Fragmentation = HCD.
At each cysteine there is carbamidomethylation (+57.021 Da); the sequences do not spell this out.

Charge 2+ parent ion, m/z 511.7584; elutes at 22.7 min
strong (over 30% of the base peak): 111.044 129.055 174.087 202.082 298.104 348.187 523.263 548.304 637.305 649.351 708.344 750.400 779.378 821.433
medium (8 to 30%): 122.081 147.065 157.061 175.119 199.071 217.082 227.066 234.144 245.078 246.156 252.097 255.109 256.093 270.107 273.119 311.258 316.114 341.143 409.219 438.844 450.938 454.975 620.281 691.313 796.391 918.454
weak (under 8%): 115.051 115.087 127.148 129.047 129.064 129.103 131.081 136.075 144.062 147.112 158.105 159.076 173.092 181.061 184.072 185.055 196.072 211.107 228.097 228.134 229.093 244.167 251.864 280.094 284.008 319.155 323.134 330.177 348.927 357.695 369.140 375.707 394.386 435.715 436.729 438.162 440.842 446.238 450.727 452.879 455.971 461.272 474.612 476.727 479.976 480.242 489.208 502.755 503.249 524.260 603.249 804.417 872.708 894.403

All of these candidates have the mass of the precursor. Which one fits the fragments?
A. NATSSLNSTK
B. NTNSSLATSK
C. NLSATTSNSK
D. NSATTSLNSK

NSATTSLNSK (D). Matched b and y fragment ions: 2 for A, 2 for B, 7 for C and 11 for D.

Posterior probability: 99%
Marked peaks:
- y1, 147.112
- y2, 234.144
- y3, 348.187
- y4, 461.272
- y5, 548.304
- y6, 649.351
- y7, 750.400
- y7++, 375.707
- y8, 821.433
- b2, 202.082
- b3, 273.119
- y1-H2O, 129.103
- y3-H2O, 330.177
- y8-NH3, 804.417
- b2-H2O, 184.072
- b2-NH3, 185.055
- b3-H2O, 255.109
- b3-NH3, 256.093
- a2, 174.087
- prec-H2O++, 502.755
- prec-NH3++, 503.249
Apparently also in the isolation window: EDAANNYAR, 2+, precursor 512.23. Ions: y1 175.119, b2 245.078, y2 246.156, b3 316.114, y3 409.219, y4 523.263, y5 637.305, y6 708.344, y7 779.378, y8 894.403